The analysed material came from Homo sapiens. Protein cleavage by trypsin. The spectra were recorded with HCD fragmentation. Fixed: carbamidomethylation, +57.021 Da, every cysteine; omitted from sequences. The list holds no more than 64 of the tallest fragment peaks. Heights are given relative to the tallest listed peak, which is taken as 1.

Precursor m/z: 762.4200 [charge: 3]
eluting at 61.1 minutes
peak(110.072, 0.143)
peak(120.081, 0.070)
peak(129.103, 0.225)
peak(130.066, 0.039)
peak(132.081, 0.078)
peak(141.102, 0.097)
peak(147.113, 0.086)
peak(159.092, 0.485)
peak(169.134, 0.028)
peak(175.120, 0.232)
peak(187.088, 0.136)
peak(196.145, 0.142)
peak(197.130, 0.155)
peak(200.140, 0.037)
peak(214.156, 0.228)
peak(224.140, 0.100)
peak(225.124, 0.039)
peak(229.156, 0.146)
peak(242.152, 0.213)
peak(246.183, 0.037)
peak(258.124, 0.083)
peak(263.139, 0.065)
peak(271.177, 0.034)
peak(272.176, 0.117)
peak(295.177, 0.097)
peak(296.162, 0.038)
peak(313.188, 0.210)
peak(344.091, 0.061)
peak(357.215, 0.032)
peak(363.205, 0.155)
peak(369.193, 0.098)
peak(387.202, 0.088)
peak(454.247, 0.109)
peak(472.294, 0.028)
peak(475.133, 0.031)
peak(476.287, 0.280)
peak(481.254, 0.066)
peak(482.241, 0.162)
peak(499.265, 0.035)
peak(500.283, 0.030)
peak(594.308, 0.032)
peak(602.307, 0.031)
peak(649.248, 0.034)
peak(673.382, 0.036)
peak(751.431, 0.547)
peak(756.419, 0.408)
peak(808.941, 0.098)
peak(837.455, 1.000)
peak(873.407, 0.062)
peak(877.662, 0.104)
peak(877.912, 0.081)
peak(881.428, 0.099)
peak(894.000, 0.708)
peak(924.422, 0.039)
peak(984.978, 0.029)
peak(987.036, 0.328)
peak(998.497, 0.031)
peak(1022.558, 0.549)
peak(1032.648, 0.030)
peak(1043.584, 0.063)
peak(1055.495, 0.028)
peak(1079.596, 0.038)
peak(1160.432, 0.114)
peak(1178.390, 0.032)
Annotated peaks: 175.120 y1 +R, 476.287 y4 +STL, 296.162 y5^2 +D, 673.382 y11^2, 751.431 y13^2 +GV, 808.941 y14^2 +D, 837.455 y15^2 +G, 894.000 y16^2 +I, 987.036 y17^2 +W, 1022.558 y18^2 +A, 242.152 b2 +QL, 313.188 b3 +A, 499.265 b4 +W, 271.177 y2-17, 1043.584 y9-17, 224.140 b2-18, 225.124 b2-17, 295.177 b3-18, 481.254 b4-18, 482.241 b4-17, 214.156 a2, 756.419 parent-18^3, 258.124 internal AW, 159.092 imm W
Best candidate: QLAWIGDGVWVSIRLDSTLR
ID confidence: high
Mods: none
Calculated monoisotopic mass: 2284.2328 Da
Bond coverage: 10 of 19
Taxon: Homo sapiens
Measured neutral mass: 2284.238 Da